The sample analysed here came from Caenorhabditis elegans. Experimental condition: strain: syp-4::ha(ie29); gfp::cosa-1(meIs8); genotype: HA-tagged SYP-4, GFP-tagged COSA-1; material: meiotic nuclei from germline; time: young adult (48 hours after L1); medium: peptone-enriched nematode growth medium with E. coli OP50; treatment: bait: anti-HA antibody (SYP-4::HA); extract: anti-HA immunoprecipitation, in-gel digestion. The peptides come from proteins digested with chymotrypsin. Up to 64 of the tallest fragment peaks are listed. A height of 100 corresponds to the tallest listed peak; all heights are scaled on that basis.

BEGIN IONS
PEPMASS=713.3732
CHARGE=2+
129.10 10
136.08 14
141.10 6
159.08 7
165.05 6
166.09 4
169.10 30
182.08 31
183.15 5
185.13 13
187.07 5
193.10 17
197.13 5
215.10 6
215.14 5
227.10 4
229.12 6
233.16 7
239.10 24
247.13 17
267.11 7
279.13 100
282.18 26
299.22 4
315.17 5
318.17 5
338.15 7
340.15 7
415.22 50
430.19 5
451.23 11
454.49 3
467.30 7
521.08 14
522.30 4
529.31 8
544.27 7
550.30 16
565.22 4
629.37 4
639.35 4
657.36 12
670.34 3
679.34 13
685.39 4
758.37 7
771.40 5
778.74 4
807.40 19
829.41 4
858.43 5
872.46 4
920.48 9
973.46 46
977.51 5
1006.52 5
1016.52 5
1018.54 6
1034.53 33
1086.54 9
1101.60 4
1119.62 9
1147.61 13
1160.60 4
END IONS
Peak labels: 182.08 [y1] | 279.13 [y2] | 267.11 [b2] | 338.15 [b3] | 451.23 [b4] | 550.30 [b5] | 679.34 [b6] | 807.40 [b7] | 920.48 [b8] | 977.51 [b9] | 1034.53 [b10] | 1147.61 [b11] | 858.43 [y8-H2O] | 1016.52 [b10-H2O] | 522.30 [a5] | 1119.62 [a11] | 136.08 [Imm-Y]
Candidates:
- HEALVEQLGGIPY (secure, 99%)
PTMs: none
Elemental formula: C65H100N16O20
Calculated mass: 1424.7300 Da
Bond coverage: 11 of 12
Measured neutral mass: 1424.732 Da
Cleavage: one end was not made by the enzyme
Stretches of unproven order: H1-E2